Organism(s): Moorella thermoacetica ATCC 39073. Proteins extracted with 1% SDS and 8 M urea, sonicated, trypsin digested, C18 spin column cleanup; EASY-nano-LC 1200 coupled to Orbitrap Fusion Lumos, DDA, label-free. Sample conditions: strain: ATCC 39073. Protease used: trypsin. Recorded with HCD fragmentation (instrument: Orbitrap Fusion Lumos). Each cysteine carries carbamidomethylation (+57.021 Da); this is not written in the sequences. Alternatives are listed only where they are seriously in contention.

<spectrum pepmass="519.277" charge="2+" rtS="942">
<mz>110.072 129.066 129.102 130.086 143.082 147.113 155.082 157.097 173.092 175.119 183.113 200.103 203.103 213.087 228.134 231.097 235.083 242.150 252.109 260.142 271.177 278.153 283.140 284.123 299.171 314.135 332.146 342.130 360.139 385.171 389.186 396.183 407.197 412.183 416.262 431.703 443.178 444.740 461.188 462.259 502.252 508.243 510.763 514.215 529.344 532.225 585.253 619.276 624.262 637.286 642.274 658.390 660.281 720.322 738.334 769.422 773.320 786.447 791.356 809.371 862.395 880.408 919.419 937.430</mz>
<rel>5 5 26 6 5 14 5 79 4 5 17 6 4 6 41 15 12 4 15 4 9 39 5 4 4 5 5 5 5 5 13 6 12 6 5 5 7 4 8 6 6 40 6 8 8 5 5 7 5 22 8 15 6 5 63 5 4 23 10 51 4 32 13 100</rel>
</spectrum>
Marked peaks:
175.119  y(1) +R
416.262  y(4) +AIG
529.344  y(5) +I
658.390  y(6) +E
786.447  y(7) +Q
462.259  y(8)++ +H
252.109  b(2) +NH
769.422  y(7)-NH3
235.083  b(2)-NH3
510.763  prec-NH3++
110.072  imm. H
Best hit: NHQEIAIGR
Reliability: 90%
Lower-ranked matches: none in contention
Modified residues: none | Elemental formula: C43H72N16O14 | Cleavages seen: 6 of 8 | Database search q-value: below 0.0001 | From protein: FeoA (Moth_1183, Q2RJ92) | Protein positions: 53-61 | Species: Moorella thermoacetica | Neutral mass: 1036.539 Da | Order not fixed by the main ion series: A6-G8
Likely interfering peptide: VGAATETEMK, 2+, precursor 518.75. Ions: y(1) 147.113, b(2) 157.097, b(3) 228.134, y(2) 278.153, b(4) 299.171, y(3) 407.197, y(4) 508.243, y(5) 637.286, y(6) 738.334, y(7) 809.371, y(8) 880.408, y(9) 937.430